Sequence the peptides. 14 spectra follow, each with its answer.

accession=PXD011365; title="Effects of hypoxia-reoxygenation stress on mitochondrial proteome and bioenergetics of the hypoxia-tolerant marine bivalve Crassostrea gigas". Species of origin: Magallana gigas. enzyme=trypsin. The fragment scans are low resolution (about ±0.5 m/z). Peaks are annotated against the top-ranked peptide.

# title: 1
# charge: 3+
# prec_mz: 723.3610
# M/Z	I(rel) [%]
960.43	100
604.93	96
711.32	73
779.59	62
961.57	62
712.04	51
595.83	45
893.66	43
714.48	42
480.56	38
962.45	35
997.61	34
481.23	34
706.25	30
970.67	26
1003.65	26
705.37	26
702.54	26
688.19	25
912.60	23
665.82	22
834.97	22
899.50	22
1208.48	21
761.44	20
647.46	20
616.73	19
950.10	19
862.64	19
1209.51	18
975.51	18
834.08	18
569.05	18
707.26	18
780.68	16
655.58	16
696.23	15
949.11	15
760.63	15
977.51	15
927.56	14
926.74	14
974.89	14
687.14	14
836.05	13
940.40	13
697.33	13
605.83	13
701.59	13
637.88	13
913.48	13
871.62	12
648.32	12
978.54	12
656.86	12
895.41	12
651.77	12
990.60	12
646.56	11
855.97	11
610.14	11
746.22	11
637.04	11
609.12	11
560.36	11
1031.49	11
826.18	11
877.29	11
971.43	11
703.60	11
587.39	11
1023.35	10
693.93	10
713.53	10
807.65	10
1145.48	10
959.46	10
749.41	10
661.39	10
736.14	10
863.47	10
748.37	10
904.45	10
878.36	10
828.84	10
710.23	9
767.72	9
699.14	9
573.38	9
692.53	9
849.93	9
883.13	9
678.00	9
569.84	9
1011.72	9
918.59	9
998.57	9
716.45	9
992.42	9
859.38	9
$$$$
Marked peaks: y5 at 587.39, y6 at 716.45, y8 at 960.43, y9 at 1031.49, y10 at 1145.48, y10^2 at 573.38, y12^2 at 711.32, y13^2 at 761.44, y14^2 at 826.18, y15^2 at 899.50, b6 at 748.37, b7 at 895.41, b8 at 1023.35, b10 at 1208.48, b10^2 at 604.93, b14^2 at 855.97, b15^2 at 912.60, b17^2 at 997.61, b10-18^2 at 595.83, y8+i at 961.57, b10+i at 1209.51
Possible identities:
* QEIFETFQNAPFEEIVAR, high
Mods: none

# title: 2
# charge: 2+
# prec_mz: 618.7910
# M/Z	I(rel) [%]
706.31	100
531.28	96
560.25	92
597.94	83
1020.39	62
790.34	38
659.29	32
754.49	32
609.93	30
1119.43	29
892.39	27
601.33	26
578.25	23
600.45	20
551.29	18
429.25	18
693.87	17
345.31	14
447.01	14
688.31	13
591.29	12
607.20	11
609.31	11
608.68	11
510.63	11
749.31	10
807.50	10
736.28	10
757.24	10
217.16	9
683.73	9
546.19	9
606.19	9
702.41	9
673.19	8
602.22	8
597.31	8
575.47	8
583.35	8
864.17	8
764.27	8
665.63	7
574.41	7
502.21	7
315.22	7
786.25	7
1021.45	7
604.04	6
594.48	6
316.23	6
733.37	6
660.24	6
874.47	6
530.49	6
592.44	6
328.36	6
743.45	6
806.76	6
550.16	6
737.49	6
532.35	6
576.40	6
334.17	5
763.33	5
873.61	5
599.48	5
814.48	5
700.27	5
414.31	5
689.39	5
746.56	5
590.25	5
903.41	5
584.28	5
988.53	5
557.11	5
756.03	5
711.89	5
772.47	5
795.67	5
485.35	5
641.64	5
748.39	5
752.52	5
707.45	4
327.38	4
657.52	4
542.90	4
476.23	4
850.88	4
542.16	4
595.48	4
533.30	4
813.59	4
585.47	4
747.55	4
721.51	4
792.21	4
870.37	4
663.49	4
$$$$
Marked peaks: y2 at 217.16, y3 at 345.31, y4 at 531.28, y5 at 659.29, y6 at 790.34, y7 at 903.41, b3 at 334.17, b5 at 578.25, b6 at 706.31, b7 at 892.39, b8 at 1020.39, b9 at 1119.43, b4-18 at 429.25, b5-18 at 560.25, b6-18 at 688.31, a5 at 550.16, prec-18^2 at 609.93, y4+i at 532.35, y5+i at 660.24, b6-18+i at 689.39, b6+i at 707.45, b8+i at 1021.45
Possible identities:
* DMSIMQWQVV, high
Mods: none

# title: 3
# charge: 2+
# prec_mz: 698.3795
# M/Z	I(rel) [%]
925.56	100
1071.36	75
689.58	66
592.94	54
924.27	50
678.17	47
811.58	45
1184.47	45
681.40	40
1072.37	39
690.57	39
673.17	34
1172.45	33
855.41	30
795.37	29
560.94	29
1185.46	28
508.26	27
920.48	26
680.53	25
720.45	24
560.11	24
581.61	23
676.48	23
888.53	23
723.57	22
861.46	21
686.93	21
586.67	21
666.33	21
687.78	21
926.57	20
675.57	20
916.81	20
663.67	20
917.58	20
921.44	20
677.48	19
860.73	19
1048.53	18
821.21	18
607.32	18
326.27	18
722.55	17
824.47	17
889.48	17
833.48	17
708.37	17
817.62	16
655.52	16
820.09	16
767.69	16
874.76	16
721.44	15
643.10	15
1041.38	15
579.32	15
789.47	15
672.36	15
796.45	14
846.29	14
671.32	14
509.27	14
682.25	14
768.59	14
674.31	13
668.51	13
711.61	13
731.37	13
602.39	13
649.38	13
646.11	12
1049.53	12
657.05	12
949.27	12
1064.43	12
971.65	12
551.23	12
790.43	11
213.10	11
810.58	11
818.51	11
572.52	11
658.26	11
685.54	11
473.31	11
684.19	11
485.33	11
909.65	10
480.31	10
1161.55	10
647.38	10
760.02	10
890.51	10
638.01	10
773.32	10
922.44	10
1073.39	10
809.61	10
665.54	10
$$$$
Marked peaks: y4 at 508.26, y5 at 607.32, y6 at 720.45, y7 at 833.48, y8 at 920.48, y9 at 1048.53, b6 at 676.48, b7 at 789.47, b8 at 888.53, prec-18^2 at 689.58, y8+i at 921.44, y9+i at 1049.53
Possible identities:
* AYLQSLLVTMEK, fairly high
Mods: none

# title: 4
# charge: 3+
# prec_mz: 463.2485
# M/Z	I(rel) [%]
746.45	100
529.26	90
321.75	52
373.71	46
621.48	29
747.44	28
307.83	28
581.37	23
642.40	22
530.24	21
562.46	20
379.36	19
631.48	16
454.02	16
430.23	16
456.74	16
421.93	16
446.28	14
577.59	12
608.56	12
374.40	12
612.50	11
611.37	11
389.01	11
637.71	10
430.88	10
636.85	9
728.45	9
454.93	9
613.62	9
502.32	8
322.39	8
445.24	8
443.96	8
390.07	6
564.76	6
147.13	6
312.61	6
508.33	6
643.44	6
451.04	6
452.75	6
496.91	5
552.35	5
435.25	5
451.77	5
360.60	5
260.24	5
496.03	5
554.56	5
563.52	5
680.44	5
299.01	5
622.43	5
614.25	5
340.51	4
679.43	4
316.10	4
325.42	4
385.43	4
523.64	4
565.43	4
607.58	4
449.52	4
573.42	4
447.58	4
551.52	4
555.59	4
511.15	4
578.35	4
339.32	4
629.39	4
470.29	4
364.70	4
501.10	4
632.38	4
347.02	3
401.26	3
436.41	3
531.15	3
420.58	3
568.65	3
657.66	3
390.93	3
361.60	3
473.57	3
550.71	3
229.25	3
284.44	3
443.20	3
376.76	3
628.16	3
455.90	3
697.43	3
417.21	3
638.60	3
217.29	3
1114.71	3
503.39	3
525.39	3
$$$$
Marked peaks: y1 at 147.13, y2 at 260.24, y4 at 502.32, y5 at 631.48, y6 at 746.45, y6^2 at 373.71, y7^2 at 430.23, b5 at 529.26, b6 at 642.40, b6^2 at 321.75, b7^2 at 379.36, b9^2 at 508.33, y6-18 at 728.45, b11-18^2 at 612.50, b11^2 or y11-18^2 at 621.48, y4+i at 503.39, b5+i at 530.24, y5+i at 632.38, b6+i at 643.44, y6+i at 747.44
Possible identities:
* KDGDLLDEELLK, high
Mods: none

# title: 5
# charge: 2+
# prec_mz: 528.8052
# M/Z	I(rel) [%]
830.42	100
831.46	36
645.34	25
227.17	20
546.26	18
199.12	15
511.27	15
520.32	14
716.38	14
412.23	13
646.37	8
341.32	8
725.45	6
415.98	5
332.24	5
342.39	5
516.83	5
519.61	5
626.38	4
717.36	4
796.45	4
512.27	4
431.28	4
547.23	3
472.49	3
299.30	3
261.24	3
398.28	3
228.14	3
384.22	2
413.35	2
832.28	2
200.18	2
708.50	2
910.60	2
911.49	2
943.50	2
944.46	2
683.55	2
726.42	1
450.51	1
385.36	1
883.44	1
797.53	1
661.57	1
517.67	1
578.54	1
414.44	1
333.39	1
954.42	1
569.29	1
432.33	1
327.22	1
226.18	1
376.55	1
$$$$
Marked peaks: y2 at 261.24, y3 at 332.24, y4 at 431.28, y5 at 546.26, y6 at 645.34, y7 at 716.38, y8 at 830.42, y9^2 at 472.49, b2 at 227.17, b3 at 341.32, b4 at 412.23, b5 at 511.27, b6 at 626.38, b7 at 725.45, b8 at 796.45, a2 at 199.12, a4 at 384.22, b4+i at 413.35, y4+i at 432.33, b5+i at 512.27, y5+i at 547.23, y6+i at 646.37, y7+i at 717.36, b7+i at 726.42, b8+i at 797.53, y8+i at 831.46
Possible identities:
* IINAVDVANK, high
Mods: none

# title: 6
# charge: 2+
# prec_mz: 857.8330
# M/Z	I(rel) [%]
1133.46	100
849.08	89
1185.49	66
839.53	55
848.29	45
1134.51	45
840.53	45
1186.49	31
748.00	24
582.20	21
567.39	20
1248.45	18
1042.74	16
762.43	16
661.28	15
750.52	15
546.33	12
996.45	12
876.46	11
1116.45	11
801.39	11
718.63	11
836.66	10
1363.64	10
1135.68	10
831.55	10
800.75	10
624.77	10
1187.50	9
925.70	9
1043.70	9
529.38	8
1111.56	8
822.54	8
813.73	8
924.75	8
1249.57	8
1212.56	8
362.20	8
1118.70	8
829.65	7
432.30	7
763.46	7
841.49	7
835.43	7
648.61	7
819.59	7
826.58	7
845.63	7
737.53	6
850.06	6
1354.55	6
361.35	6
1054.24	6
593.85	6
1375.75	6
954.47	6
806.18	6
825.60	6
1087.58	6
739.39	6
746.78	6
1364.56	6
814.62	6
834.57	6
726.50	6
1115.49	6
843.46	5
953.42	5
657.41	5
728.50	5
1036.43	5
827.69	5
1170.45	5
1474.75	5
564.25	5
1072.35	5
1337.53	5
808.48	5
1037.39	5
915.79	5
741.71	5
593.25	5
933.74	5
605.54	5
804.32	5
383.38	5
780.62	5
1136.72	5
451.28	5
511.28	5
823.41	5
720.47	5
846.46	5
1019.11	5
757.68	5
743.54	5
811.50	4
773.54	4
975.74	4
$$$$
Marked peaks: y2 at 361.35, y3 at 432.30, y4 at 546.33, y6 at 762.43, y7 at 876.46, y9 at 1133.46, y9^2 at 567.39, y10 at 1248.45, y10^2 at 624.77, y11 at 1363.64, y12^2 at 748.00, b5 at 582.20, b7 at 839.53, b8 at 953.42, b12 at 1354.55, y4-17 at 529.38, y9-18 at 1115.49, y9-17 at 1116.45, b5-18 at 564.25, b12-17 at 1337.53, y5 or b6-18 at 661.28, prec-18^2 at 849.08, y6+i at 763.46, y9+i at 1134.51, y10+i at 1249.57, y11+i at 1364.56
Possible identities:
* GYMDDPC[+57.0215]NTDNAWR, high
Mods: carbamidomethylation on C7

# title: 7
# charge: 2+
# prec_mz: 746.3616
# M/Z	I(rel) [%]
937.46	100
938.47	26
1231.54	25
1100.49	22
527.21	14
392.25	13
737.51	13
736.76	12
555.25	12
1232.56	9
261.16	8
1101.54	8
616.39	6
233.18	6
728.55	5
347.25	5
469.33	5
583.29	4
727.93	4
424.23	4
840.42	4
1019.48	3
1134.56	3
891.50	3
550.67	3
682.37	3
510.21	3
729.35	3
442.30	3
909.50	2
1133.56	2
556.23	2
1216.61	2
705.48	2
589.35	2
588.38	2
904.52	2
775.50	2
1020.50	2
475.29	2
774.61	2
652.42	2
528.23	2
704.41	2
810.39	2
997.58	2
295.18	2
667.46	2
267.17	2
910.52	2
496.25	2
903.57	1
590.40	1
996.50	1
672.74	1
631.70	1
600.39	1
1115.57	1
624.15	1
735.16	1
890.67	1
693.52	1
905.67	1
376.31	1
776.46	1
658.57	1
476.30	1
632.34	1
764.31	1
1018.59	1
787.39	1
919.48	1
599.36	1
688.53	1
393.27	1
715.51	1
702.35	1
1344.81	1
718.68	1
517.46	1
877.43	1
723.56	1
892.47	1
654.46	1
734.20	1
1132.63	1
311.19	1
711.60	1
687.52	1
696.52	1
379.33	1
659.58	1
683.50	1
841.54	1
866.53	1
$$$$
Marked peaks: y5 at 583.29, y6 at 682.37, y8 at 840.42, y9 at 937.46, y9^2 at 469.33, y10 at 1100.49, y10^2 at 550.67, y11 at 1231.54, y11^2 at 616.39, b2 at 261.16, b3 at 392.25, b4 at 555.25, b8 at 909.50, b11 at 1216.61, b8-18 at 891.50, a2 at 233.18, a4 at 527.21, prec-18^2 at 737.51, b3+i at 393.27, b4+i at 556.23, y6+i at 683.50, y8+i at 841.54, b8-18+i at 892.47, b8+i at 910.52, y9+i at 938.47, y10+i at 1101.54, y11+i at 1232.56
Possible identities:
* FIMYPSAVSGYEK, high
Mods: none

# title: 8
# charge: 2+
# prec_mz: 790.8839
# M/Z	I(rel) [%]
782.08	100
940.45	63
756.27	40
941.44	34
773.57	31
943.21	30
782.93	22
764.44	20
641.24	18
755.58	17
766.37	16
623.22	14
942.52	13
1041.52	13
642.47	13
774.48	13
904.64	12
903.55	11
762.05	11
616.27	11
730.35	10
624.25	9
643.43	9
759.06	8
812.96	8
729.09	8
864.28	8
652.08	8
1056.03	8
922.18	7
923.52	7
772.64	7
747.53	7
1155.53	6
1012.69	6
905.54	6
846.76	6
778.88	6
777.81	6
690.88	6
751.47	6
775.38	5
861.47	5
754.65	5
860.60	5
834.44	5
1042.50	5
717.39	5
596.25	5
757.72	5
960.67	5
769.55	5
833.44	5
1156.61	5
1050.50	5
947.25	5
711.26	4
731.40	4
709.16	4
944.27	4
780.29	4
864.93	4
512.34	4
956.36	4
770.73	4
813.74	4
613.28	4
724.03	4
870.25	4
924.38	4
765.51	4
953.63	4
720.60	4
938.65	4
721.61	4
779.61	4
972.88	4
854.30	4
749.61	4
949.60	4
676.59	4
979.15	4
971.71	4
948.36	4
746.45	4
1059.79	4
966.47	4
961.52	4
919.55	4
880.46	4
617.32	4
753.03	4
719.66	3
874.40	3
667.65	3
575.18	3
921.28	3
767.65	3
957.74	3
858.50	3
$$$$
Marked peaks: y6 at 616.27, y7 at 730.35, y9 at 940.45, y10 at 1041.52, y11 at 1155.53, b5 at 641.24, b5-18 at 623.22, a5 at 613.28, prec-18^2 at 782.08, y6+i at 617.32, y7+i at 731.40, y9+i at 941.44, y10+i at 1042.50, y11+i at 1156.61
Possible identities:
* YDFNTPINGPESVK, high
Mods: none

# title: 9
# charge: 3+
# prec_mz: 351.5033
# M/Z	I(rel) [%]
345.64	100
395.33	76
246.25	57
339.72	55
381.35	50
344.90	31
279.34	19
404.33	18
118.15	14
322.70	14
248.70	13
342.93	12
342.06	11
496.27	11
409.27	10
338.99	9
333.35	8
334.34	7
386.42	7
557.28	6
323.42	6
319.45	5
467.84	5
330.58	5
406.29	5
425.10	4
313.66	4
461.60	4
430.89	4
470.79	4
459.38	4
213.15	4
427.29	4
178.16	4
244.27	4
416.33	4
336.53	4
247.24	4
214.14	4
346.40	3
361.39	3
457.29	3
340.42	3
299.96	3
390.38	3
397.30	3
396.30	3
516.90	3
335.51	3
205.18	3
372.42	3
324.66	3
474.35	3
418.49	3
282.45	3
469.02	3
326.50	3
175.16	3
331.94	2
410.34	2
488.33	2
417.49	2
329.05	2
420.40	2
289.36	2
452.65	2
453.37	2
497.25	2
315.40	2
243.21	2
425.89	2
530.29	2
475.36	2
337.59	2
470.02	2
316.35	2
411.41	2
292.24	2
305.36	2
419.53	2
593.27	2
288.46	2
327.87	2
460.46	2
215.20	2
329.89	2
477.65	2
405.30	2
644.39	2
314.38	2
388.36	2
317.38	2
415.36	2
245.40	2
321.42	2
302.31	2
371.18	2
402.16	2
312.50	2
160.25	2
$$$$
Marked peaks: y1 at 175.16, y2 at 246.25, y3 at 409.27, y4 at 496.27, y4^2 at 248.70, b5 at 557.28, b5^2 at 279.34, b6^2 at 322.70, b7^2 at 404.33, b7-18^2 at 395.33, prec-18^3 at 345.64, y3+i at 410.34, y4+i at 497.25
Possible identities:
* GRMPDSYAR, high
Mods: none

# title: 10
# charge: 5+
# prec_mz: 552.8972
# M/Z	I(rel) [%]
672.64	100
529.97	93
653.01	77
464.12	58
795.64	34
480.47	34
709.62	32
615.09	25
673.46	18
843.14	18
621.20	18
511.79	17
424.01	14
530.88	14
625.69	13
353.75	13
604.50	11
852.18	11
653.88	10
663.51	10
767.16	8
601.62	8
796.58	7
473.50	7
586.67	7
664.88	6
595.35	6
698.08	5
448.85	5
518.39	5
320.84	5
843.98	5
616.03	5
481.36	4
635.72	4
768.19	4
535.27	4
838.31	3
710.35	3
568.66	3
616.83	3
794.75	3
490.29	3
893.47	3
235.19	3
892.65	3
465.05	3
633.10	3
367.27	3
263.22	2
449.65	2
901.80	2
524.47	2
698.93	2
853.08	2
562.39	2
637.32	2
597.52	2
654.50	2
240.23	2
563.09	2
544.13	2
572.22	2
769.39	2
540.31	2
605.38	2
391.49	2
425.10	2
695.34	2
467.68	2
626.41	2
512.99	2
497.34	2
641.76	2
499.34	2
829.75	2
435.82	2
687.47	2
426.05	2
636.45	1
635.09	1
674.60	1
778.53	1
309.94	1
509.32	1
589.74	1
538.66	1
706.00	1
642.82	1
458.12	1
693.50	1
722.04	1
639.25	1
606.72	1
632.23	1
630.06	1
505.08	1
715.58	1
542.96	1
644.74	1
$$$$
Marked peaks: y7^2 at 424.01, y9^2 at 529.97, y11^2 at 615.09, y12^2 at 672.64, b2 at 263.22, b10^2 at 604.50, b11^2 at 653.01, b12^2 at 709.62, b13^2 at 767.16, b13^3 at 511.79, b14^2 at 795.64, b15^2 at 852.18, b16^3 at 601.62, y12-18^2 at 663.51, b15-18^2 at 843.14, a2 at 235.19, y8^2 or y13-18^3 at 480.47
Possible identities:
* DFIDHLTHIDPIDGIVLIDKDSLR, high
Mods: none

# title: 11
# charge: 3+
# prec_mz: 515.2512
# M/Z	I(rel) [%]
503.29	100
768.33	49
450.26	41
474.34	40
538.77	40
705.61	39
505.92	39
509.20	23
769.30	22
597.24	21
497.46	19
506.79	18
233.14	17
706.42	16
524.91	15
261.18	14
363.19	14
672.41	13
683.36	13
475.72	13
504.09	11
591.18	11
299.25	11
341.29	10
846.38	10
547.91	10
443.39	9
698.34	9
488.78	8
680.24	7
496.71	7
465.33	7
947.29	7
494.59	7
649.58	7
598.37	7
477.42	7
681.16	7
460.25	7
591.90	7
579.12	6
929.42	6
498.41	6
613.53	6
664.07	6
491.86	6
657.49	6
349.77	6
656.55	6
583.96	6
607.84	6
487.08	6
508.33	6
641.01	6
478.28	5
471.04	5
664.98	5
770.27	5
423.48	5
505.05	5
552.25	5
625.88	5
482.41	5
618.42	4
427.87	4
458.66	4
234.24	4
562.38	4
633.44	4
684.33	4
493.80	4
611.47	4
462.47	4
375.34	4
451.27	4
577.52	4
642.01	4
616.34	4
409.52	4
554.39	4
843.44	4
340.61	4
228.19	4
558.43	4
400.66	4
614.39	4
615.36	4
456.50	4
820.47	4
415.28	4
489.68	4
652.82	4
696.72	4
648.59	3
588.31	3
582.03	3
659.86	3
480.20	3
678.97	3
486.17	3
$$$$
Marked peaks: y3 at 363.19, y4 at 450.26, y5 at 597.24, y5^2 at 299.25, y6 at 698.34, b6 at 683.36, b7 at 846.38, b8^2 at 474.34, b9^2 at 547.91, b10^2 at 591.18, b9-18^2 at 538.77, prec-18^3 at 509.20, y4+i at 451.27, y5+i at 598.37, b6+i at 684.33
Possible identities:
* TPLNQEYTFSSTR, high
Mods: none

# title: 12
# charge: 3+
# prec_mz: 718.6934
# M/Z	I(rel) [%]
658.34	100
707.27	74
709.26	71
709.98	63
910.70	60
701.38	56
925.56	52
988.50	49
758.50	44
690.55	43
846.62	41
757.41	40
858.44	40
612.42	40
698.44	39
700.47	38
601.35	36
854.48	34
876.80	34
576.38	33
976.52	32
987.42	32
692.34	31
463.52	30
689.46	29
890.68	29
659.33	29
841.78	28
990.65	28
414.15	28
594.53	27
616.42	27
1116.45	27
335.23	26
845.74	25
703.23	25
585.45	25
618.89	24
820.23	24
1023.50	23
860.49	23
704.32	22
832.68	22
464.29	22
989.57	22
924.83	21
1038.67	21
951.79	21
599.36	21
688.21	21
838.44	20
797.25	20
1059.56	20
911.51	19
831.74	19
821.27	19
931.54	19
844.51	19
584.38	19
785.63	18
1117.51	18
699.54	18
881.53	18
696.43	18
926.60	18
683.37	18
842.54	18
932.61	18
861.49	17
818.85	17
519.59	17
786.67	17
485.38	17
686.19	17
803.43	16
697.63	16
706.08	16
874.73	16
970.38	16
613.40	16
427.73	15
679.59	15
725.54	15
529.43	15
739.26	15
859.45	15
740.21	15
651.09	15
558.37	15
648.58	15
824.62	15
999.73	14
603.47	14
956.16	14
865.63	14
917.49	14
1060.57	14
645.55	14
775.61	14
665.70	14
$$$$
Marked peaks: y2 at 335.23, y3 at 464.29, y4 at 601.35, y5 at 658.34, y6 at 757.41, y7 at 858.44, y8 at 987.42, y9 at 1116.45, y11^2 at 651.09, y17^2 at 956.16, y18^2 at 999.73, b6 at 612.42, b7 at 725.54, b8 at 854.48, b9 at 925.56, b9^2 at 463.52, b10 at 1038.67, b17^2 at 910.70, b11^2 or a6 at 584.38, b18^2 or y18-18^2 at 990.65, b6+i at 613.40, y5+i at 659.33, y7+i at 859.45, b9+i at 926.60, y9+i at 1117.51
Possible identities:
* RSPTAVLEALEETVGHEC[+57.0215]R, high
Mods: carbamidomethylation on C18

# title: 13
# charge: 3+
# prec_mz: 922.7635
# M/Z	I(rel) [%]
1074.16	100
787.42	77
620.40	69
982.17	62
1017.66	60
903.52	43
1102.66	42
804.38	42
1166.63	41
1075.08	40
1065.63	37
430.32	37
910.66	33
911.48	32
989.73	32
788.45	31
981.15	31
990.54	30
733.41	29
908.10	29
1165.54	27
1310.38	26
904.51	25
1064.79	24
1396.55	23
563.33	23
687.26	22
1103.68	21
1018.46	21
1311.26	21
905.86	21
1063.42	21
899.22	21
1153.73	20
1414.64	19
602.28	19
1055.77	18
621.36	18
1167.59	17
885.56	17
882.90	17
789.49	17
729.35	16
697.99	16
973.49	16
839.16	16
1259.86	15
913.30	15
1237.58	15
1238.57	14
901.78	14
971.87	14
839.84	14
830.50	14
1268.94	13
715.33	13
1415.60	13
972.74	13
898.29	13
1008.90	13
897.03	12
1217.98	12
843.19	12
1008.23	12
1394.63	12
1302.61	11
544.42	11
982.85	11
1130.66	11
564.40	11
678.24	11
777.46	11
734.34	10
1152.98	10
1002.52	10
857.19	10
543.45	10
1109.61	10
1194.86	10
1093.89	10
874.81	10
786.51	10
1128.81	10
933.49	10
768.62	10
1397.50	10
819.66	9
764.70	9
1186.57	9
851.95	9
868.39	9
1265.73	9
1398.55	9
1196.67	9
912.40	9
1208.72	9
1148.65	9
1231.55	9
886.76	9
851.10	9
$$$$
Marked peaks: y5 at 563.33, y6 at 620.40, y7 at 733.41, y8 at 804.38, y9 at 903.52, y10 at 1002.52, y15^2 at 768.62, b11 at 1231.55, b12 at 1394.63, b12^2 at 697.99, b16^2 at 882.90, b18^2 at 982.17, b19^2 at 1017.66, b20^2 at 1074.16, b21^2 at 1102.66, y17^2 or y9-18 at 885.56, y5+i at 564.40, y6+i at 621.36, y7+i at 734.34, y9+i at 904.51
Possible identities:
* ELSDPAHSC[+57.0215]SFYPDASVVAIGTETGR, high
Mods: carbamidomethylation on C9

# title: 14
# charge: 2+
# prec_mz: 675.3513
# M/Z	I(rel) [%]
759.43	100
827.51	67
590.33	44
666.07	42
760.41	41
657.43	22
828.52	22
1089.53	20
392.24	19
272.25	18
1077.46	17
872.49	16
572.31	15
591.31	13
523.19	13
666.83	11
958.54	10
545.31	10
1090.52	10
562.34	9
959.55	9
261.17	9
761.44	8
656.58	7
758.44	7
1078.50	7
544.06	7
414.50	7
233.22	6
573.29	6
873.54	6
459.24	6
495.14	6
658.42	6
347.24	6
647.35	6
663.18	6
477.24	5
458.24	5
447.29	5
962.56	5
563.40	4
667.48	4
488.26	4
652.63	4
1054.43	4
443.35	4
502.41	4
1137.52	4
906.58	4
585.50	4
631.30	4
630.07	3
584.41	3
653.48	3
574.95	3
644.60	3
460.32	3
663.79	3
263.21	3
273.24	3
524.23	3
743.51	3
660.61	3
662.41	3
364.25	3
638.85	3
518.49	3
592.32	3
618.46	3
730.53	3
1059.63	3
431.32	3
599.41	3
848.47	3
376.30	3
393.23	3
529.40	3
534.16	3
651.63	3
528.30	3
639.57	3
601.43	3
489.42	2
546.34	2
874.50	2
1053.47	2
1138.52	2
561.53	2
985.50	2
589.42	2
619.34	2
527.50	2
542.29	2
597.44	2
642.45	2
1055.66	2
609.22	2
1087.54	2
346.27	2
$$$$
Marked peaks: y4 at 502.41, y7 at 827.51, y8 at 958.54, y9 at 1089.53, y9^2 at 545.31, b2 at 261.17, b3 at 392.24, b4 at 523.19, b7 at 848.47, a2 at 233.22, a3 at 364.25, prec-18^2 at 666.07, b3+i at 393.23, b4+i at 524.23, y7+i at 828.52
Possible identities:
* FIMMPDINQLK, fairly high
Mods: none